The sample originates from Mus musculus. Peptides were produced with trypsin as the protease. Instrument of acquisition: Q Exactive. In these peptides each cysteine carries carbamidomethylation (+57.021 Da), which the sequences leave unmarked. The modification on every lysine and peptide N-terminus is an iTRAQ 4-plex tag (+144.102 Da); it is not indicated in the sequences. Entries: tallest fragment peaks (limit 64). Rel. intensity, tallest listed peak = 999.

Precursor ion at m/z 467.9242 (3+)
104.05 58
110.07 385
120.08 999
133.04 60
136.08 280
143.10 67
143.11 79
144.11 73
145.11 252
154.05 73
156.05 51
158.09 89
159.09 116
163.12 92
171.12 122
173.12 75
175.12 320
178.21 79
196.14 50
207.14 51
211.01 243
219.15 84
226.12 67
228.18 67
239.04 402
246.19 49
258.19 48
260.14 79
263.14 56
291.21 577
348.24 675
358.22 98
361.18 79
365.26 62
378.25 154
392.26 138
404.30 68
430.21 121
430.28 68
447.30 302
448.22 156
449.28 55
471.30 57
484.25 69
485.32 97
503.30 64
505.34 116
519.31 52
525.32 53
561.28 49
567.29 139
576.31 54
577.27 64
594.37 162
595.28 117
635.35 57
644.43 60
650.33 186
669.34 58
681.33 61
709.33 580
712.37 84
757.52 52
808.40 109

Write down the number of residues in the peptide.
10 residues.

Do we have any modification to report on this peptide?
No, none to report.

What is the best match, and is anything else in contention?
DSTFNVFVGK
Confidence: 0.99

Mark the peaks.
291.21 (y1), 348.24 (y2), 447.30 (y3), 594.37 (y4), 260.14 (b1), 448.22 (b3), 595.28 (b4), 709.33 (b5), 808.40 (b6), 430.28 (y3-17), 430.21 (b3-18), 577.27 (b4-18), 567.29 (a4), 681.33 (a5), 361.18 (internal FNV), 120.08 (imm F), 145.11 (intact tag)

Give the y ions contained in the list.
y1, y2, y3 and y4.